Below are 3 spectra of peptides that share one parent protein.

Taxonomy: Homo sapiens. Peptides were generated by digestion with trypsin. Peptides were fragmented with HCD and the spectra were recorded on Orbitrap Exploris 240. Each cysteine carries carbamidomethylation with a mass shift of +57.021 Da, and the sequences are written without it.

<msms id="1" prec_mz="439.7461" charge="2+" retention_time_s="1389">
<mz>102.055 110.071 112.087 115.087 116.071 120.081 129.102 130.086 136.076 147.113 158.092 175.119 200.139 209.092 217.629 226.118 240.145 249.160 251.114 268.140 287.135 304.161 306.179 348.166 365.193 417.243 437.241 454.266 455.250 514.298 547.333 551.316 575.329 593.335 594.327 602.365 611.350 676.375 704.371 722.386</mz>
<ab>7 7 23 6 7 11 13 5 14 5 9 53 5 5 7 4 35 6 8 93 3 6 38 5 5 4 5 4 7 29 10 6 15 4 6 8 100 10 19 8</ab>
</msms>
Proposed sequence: [Gln->pyro-Glu]-QRPPLER (99%)
Labelled peaks:
175.119 → y1 +R
304.161 → y2 +E
417.243 → y3 +L
514.298 → y4 +P
611.350 → y5 +P
306.179 → y5^2+
268.140 → b2 +[Gln->pyro-Glu]-QR
365.193 → b3 +P
575.329 → b5 +PL
704.371 → b6 +E
158.092 → y1-NH3
287.135 → y2-NH3
593.335 → y5-H2O
594.327 → y5-NH3
251.114 → b2-NH3
348.166 → b3-NH3
240.145 → a2
547.333 → a5
676.375 → a6
437.241 → internal-PPLE
102.055 → immonium E
112.087 → immonium R-NH3

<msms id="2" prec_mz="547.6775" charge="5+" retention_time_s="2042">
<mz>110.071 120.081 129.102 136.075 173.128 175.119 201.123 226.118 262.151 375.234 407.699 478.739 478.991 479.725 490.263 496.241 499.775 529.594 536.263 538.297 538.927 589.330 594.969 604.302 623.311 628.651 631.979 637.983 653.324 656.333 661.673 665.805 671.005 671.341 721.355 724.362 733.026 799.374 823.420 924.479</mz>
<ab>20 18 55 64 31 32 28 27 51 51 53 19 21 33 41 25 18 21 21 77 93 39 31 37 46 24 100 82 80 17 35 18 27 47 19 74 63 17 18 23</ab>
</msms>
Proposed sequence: NRGNRTDGSISGDRQPVTVADYISR (99%)
Labelled peaks:
175.119 → y1 +R
262.151 → y2 +S
375.234 → y3 +I
538.297 → y4 +Y
653.324 → y5 +D
724.362 → y6 +A
924.479 → y8 +TV
407.699 → b7^2+
479.725 → b9^2+ +GS
536.263 → b10^2+ +I
665.805 → b13^2+ +SGD
496.241 → b14^3+ +R
538.927 → b15^3+ +Q
604.302 → b17^3+ +PV
637.983 → b18^3+ +T
671.005 → b19^3+ +V
733.026 → b21^3+ +AD
799.374 → b15-NH3^2+
173.128 → internal-SI-CO
201.123 → internal-SI
226.118 → internal-QP
136.075 → immonium Y
671.341 → b19^3+ isotope

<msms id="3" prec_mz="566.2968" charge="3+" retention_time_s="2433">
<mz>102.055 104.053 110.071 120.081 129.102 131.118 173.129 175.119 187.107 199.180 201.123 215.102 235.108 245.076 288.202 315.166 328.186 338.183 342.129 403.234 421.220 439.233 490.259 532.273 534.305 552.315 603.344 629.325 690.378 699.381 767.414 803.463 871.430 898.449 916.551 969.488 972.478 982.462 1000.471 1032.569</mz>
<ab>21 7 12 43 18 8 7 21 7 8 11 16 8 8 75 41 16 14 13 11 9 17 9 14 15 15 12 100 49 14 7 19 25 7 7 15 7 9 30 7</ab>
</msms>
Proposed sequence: GSFFKVTMAVPEDLR (99%)
Labelled peaks:
175.119 → y1 +R
288.202 → y2 +L
403.234 → y3 +D
532.273 → y4 +E
629.325 → y5 +P
315.166 → y5^2+
767.414 → b7
898.449 → b8 +M
969.488 → b9 +A
173.129 → internal-VT-CO
201.123 → internal-VT
235.108 → internal-SF
245.076 → internal-ED
342.129 → internal-PED
102.055 → immonium E
104.053 → immonium M
120.081 → immonium F

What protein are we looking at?
RNA-binding protein FXR2 (FXR2, P51116).

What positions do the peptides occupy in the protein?
GSFFKVTMAVPEDLR (134-148), NRGNRTDGSISGDRQPVTVADYISR (593-617), QRPPLER (624-630).

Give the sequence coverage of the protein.
47 of 673 residues, which is 7%.